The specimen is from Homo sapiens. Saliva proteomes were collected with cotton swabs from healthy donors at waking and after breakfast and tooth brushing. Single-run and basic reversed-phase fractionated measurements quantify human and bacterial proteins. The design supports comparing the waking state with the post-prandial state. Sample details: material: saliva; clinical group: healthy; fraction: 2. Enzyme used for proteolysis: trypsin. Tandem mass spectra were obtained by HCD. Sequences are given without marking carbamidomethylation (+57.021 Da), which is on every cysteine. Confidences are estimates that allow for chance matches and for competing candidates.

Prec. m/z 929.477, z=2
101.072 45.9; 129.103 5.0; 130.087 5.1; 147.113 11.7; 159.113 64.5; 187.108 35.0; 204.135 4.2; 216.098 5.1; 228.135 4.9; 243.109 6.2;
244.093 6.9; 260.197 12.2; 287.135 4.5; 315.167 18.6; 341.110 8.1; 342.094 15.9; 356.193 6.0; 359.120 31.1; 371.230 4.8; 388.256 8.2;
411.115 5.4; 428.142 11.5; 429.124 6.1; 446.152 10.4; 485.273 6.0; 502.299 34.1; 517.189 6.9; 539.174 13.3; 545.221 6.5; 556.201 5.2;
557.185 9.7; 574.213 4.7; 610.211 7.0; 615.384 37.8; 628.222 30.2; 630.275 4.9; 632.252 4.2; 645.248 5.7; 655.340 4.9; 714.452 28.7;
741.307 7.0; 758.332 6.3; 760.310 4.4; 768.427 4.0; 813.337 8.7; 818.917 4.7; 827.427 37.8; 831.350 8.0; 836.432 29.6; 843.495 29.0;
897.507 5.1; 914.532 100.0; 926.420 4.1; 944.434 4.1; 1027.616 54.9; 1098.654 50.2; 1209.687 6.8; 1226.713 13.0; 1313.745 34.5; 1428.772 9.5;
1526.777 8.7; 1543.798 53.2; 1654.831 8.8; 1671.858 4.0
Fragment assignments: y1 (147.113) | y2 (260.197) | y3 (388.256) | y4 (502.299) | y5 (615.384) | y6 (714.452) | y7 (843.495) | y8 (914.532) | y9 (1027.616) | y10 (1098.654) | y11 (1226.713) | y12 (1313.745) | y13 (1428.772) | y14 (1543.798) | y15 (1671.858) | y15 2+ (836.432) | b2 (187.108) | b3 (315.167) | b5 (545.221) | b6 (632.252) | b7 (760.310) | b8 (831.350) | b9 (944.434) | y1-H2O (129.103) | y1-NH3 (130.087) | y3-NH3 (371.230) | y4-NH3 (485.273) | y8-NH3 (897.507) | y11-NH3 (1209.687) | y14-NH3 (1526.777) | y15-NH3 (1654.831) | y15-H2O 2+ (827.427) | b8-H2O (813.337) | b9-H2O (926.420) | a2 (159.113) | int. SQ (216.098) | int. VQ (228.135) | int. NQ (243.109) | int. QN[Deamidated] (244.093) | int. SQA (287.135) | int. LNQ (356.193) | int. QN[Deamidated]D (359.120) | int. QN[Deamidated]DS (446.152) | imm. Q (101.072)
Candidate peptides:
- SVQN[Deamidated]DSQAIAEVLNQLK [fairly high]
Matched intensity: 84%
From protein: Desmoplakin (DSP, P15924)
Residues: 711-727
Species: Homo sapiens
Precursor neutral mass: 1856.939 Da